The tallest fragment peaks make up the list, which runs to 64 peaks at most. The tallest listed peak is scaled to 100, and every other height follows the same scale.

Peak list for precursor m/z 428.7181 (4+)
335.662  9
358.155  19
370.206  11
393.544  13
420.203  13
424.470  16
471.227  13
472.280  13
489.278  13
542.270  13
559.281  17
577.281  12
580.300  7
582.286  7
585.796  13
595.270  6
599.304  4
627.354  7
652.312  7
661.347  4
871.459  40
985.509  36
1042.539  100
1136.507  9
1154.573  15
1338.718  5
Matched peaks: 472.280 is y4, 871.459 is y7 +NER, 985.509 is y8 +N, 1042.539 is y9 +G, 585.796 is y10++ +Q, 358.155 is b3 +GYH, 471.227 is b4 +L, 542.270 is b5 +A, 335.662 is b6++ +Q, 370.206 is y6-H2O++, 577.281 is y10-NH3++, 652.312 is b6-H2O, 424.470 is precursor-NH3++++
Matches:
1. GYHLAQGNNERPVTR - 99%
Mods: none; Theoretical neutral mass: 1710.8550 Da; Error: -6.8 ppm; Intensity explained: 71%; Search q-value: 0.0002

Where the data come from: This sample is of Klebsiella pneumoniae subsp. pneumoniae KP5-1 origin. Protein digestion was performed with trypsin. What were the spectra measured on? TripleTOF 5600.